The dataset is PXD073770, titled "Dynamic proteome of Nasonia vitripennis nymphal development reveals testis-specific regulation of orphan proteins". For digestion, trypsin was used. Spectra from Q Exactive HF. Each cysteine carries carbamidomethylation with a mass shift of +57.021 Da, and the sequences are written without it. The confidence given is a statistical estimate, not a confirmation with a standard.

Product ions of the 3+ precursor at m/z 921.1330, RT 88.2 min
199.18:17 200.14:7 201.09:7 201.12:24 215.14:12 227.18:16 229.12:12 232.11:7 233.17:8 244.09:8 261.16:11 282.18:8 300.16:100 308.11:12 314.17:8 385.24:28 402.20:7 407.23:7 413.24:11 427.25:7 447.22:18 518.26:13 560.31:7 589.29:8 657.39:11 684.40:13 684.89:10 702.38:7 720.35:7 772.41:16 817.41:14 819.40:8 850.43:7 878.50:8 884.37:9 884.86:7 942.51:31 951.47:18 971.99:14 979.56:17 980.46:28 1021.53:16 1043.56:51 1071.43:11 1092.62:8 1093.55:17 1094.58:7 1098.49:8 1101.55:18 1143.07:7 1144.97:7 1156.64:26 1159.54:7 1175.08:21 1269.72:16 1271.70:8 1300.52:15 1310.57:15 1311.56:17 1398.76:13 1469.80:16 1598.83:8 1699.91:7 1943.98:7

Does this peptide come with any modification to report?
Yes. Reportable: oxidation on M22.

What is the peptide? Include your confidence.
1. LADIFCVNETEAELITGIDHLM[+15.9949]LK | 0.98

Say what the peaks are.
[(199.18, "int(LI-CO)"), (201.09, "int(EA)"), (201.12, "int(DI-CO)"), (215.14, "int(IT)"), (227.18, "int(LI)"), (229.12, "int(DI)"), (233.17, "int(IF-CO)"), (244.09, "int(NE)"), (261.16, "int(IF)"), (300.16, "b3+"), (308.11, "int(FC)"), (314.17, "int(AEL)"), (385.24, "a4+"), (407.23, "y3+"), (413.24, "b4+"), (427.25, "int(AELI)"), (447.22, "int(ADIF)"), (560.31, "b5+"), (657.39, "y5+"), (720.35, "b6+"), (772.41, "y6+"), (819.40, "b7+"), (942.51, "y8+"), (971.99, "y17++"), (979.56, "y9-CH4SO+"), (1021.53, "y18++"), (1043.56, "y9+"), (1101.55, "y19++"), (1143.07, "y20-CH4SO++"), (1156.64, "y10+"), (1175.08, "y20++"), (1269.72, "y11+"), (1398.76, "y12+"), (1469.80, "y13+"), (1598.83, "y14+"), (1699.91, "y15+")]

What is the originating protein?
Ribokinase (100115590, A0A7M7LIW0), residues 178 to 201.